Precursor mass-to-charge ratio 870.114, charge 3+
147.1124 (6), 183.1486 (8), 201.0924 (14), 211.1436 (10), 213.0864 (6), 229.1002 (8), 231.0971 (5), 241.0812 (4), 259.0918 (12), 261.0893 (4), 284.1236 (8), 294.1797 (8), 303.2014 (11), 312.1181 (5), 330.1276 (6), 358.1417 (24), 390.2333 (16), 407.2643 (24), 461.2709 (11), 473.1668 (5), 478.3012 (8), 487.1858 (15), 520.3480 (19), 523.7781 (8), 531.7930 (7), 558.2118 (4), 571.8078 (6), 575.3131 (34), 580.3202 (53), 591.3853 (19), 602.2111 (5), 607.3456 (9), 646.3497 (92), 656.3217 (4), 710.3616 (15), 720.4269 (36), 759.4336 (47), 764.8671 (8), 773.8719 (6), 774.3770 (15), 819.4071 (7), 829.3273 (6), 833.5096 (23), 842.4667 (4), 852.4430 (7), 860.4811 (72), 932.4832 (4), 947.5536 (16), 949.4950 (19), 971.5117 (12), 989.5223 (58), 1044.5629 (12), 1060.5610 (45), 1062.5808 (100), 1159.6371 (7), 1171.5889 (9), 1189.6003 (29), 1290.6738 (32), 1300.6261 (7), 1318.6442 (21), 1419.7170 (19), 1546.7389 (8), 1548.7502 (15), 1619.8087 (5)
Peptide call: IPPVLAELNDPMEEAETIANASGVK
ID confidence: 90%
Not ruled out: PIPVLAELNDPMEEAETIANASGVK, probability 5%
Mods: none
Molecular formula: C113H186N28O40S
Intensity explained: 84%
Cleavages seen: 21 of 24
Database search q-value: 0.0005
Neutral mass: 2607.320 Da
Matched peaks, assuming the first:
b10	1062.5808
y7	646.3497
y9	860.4811
y10	989.5223
y8	759.4336
y11	1060.5610
b7	720.4269
y6	575.3131
b12	1290.6738
y12	1189.6003
b4	407.2643
internal-PME	358.1417
b8	833.5096
y13	1318.6442
b5	520.3480
b13	1419.7170
b6	591.3853
y4	390.2333
b9	947.5536
internal-PMEE	487.1858
b14	1548.7502
internal-EE	259.0918
b10-H2O	1044.5629
y10-H2O	971.5117
y5	461.2709
y3	303.2014
b2	211.1436
internal-PPVLAE	607.3456
y12-H2O	1171.5889
a2	183.1486
internal-PPV	294.1797
y15	1546.7389
y15-H2O++	764.8671
internal-PPVLA	478.3012
internal-PM	229.1002
b11	1159.6371
y13-H2O	1300.6261
y15++	773.8719
y1	147.1124
internal-DP	213.0864
internal-EEA	330.1276
internal-DPME	473.1668
internal-ET	231.0971
internal-EEA-H2O	312.1181
y9-H2O	842.4667
internal-EE-H2O	241.0812
internal-ME	261.0893

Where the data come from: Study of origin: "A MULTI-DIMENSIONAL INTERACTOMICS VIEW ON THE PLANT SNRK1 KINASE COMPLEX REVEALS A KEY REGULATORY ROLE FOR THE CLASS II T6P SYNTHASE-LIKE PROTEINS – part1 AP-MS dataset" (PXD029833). Species of origin: Arabidopsis thaliana. The proteins were cleaved with trypsin.